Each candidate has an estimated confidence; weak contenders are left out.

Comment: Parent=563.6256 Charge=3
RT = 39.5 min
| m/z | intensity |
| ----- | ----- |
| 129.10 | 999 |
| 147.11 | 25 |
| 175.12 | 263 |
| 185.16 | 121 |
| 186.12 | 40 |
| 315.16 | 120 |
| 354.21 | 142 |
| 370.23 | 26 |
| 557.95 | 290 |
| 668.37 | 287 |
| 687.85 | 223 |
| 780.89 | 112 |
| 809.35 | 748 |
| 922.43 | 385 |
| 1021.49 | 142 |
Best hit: KGEPAGKVIGSC(cam)EAGTK 0.90
Modifications: carbamidomethylation on C12; Elemental formula: C70H121N21O25S; Theoretical neutral mass: 1687.8563 Da; Bond coverage: 7 of 16; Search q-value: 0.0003; Source protein: DUF1161 domain-containing protein (PP_0087, Q88RP2); Location: 64-80; Organism: Pseudomonas putida; Order taken from the database: P4-K7, G10-T16
Annotated peaks: {"147.11": "y1", "809.35": "y8", "922.43": "y9", "1021.49": "y10", "687.85": "y14²⁺", "780.89": "y16²⁺", "186.12": "b2", "315.16": "b3", "668.37": "b7", "129.10": "y1-H2O", "557.95": "precursor-NH3³⁺", "354.21": "PAGK internal"}

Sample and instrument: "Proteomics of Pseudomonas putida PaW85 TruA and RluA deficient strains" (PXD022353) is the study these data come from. The biological material was derived from Pseudomonas putida KT2440. Conditions of this sample: strain: PaW85 (KT2440 isogenic); material: whole cells; genotype: truA deletion; medium: M9 glucose + casamino acids; time: mid-log phase. Protein cleavage by trypsin. Instrument: LTQ Orbitrap XL.